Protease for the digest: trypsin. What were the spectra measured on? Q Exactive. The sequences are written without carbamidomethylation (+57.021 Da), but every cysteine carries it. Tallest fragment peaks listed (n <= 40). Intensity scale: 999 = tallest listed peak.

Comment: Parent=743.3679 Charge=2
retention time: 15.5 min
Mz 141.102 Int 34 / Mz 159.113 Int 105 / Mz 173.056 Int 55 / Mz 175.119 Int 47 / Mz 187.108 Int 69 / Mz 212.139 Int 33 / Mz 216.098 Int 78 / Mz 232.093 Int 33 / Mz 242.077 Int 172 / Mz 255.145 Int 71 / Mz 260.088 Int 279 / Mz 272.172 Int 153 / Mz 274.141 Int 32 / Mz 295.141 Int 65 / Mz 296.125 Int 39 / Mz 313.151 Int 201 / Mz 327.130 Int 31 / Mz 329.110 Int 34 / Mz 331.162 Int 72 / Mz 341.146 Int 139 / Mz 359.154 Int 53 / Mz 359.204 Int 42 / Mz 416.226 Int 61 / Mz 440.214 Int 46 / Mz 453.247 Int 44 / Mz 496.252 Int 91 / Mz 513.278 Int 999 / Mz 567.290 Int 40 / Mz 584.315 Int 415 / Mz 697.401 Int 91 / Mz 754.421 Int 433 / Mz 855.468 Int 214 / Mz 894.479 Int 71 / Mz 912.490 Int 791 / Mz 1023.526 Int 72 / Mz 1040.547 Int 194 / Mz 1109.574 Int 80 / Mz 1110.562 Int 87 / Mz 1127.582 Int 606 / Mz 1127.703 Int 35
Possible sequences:
#1 GDSVSQGTGLAPGSPR: 99%
Calculated mass: 1484.7219 Da
Precursor error: -0.5 ppm
Intensity explained: 94%
Bond coverage: 14 of 15
Order not fixed by the main ion series: G1-D2
Peak annotations: 513.28 is y5 | 912.49 is y10 | 1127.58 is y12 | 754.42 is y8 | 584.32 is y6 | 260.09 is b3 | 855.47 is y9 | 313.15 is internal APGS | 1040.55 is y11 | 242.08 is b3-H2O | 272.17 is y2 | 341.15 is b4-H2O | 159.11 is internal SV-CO | 496.25 is y5-NH3 | 697.40 is y7 | 1110.56 is y12-NH3 | 1109.57 is y12-H2O | 216.10 is internal SQ | 331.16 is a4 | 1023.53 is y11-NH3 | 255.15 is y2-NH3 | 894.48 is y10-H2O | 187.11 is internal SV | 416.23 is y4 | 173.06 is b2 | 359.15 is b4 | 175.12 is y1 | 359.20 is y3 | 567.29 is y6-NH3 | 232.09 is a3 | 274.14 is internal SVS